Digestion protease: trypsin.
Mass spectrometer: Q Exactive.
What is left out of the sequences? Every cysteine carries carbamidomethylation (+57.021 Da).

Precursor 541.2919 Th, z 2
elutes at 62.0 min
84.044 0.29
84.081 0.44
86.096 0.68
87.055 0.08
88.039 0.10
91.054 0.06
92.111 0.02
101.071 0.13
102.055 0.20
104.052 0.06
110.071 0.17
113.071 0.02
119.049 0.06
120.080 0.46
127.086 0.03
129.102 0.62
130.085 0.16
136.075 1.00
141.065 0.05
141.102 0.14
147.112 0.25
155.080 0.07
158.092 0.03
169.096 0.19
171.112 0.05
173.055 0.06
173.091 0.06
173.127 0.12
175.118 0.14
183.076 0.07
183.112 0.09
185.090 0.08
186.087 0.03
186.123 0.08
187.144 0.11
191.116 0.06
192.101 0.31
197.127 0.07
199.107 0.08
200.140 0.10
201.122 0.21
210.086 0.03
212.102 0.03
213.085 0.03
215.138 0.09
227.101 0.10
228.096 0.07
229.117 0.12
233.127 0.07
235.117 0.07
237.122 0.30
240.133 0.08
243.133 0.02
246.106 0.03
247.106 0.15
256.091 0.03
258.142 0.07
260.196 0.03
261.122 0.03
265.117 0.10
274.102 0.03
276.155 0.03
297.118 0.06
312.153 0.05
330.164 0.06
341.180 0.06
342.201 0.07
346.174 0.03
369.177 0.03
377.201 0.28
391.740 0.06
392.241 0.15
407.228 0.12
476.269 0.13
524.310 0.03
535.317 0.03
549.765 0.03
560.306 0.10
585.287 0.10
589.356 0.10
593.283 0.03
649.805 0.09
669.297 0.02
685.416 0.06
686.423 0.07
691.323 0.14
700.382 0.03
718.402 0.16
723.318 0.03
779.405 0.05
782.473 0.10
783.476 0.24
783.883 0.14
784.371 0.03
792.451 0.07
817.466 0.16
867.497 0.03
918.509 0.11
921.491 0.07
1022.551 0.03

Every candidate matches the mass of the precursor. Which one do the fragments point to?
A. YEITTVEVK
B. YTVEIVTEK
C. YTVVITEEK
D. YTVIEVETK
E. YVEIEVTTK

B, peptide YTVEIVTEK. Matched b and y ions by option: 2 for A, 9 for B, 6 for C, 7 for D and 2 for E.

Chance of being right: 99%
Assigned peaks:
136.075 → Imm-Y
86.096 → Imm-L/I
129.102 → y1-H2O
84.081 → Imm-K-NH3
237.122 → a2
84.044 → Imm-E-H2O
377.201 → y3
147.112 → y1
102.055 → Imm-E
817.466 → y7
718.402 → y6
130.085 → y1-NH3
247.106 → b2-H2O
476.269 → y4
918.509 → y8
265.117 → b2
589.356 → y5
342.201 → int(VEI)
258.142 → y2-H2O
330.164 → int(TVE)
312.153 → int(TVE-H2O)
276.155 → y2
346.174 → b3-H2O
700.382 → y6-H2O